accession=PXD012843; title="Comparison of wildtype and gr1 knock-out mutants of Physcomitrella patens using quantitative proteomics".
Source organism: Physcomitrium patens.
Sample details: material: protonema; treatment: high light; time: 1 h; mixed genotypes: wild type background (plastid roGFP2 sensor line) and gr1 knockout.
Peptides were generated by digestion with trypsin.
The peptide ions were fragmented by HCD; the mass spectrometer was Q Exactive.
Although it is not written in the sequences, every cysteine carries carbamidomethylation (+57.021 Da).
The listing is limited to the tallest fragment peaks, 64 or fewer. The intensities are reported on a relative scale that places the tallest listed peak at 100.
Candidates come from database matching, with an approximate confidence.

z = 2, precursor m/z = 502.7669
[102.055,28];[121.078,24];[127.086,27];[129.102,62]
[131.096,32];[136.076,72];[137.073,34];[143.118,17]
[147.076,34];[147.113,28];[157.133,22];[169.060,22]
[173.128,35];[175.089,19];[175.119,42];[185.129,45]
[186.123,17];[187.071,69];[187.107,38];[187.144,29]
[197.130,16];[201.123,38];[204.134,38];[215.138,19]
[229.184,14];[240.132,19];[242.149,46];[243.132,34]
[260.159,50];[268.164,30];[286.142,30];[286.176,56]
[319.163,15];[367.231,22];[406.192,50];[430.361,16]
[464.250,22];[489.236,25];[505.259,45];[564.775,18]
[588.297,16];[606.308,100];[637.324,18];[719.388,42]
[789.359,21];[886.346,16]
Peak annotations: 102.055 is a1, 129.102 is y1-H2O, 147.113 is y1, 169.060 is b2-H2O, 186.123 is y2-H2O, 187.071 is b2, 187.107 is y2-NH3, 204.134 is y2, 286.142 is b3, 319.163 is y3, 406.192 is y4, 505.259 is y5, 588.297 is y6-H2O, 606.308 is y6, 719.388 is y7
Shortlist:
1) EGVITVSDGK (0.99)
Mods: none; Elemental formula: C42H73N11O17; Calculated mass: 1003.5186 Da; Precursor error: +0.7 ppm; Bond coverage: 8 of 9; Precursor neutral mass: 1003.519 Da; Residues whose order the peaks leave open: E1-G2